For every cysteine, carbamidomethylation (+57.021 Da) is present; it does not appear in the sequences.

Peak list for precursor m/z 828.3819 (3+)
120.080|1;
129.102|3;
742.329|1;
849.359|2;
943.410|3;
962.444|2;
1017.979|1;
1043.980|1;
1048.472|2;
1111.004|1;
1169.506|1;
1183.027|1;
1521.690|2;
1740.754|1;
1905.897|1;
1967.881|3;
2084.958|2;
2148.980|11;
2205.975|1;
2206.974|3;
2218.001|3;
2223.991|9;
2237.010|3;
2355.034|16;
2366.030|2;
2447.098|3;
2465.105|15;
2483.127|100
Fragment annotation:
y12 2+: 742.329
y7: 849.359
y8: 962.444
y17 2+: 1048.472
y19-NH3 2+: 1169.506
b12: 1521.690
y14: 1740.754
y16: 1967.881
y18-H2O: 2205.975
y18-NH3: 2206.974
y18: 2223.991
y19: 2355.034
p: 2483.127
Best match: KMQQNIQELEEQLEEEESAR with a sodium ion in place of a proton (+21.982 Da) (unlocalised) - low, 40%
Observed mass: 2482.124 Da

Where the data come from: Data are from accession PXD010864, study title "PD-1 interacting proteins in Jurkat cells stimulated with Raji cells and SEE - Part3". The biological material was derived from Homo sapiens. Affinity purification-mass spectrometry of Twin-Strep-tagged PD-1 expressed in Jurkat T cells to define the PD-1 interactome after contact with Raji B cells, with or without PD-L1 and the superantigen SEE. Cells were lysed before or 2 and 5 min after contact, with untagged PD-1 Jurkat cells as specificity controls, in three biological replicates. The runs here are peak lists from data-dependent runs used for spectral library building. The protein sample was treated with trypsin for digestion. The peptides were measured on Orbitrap Fusion Lumos. Fragments with a clear isotope pattern were recalculated as singly charged ions.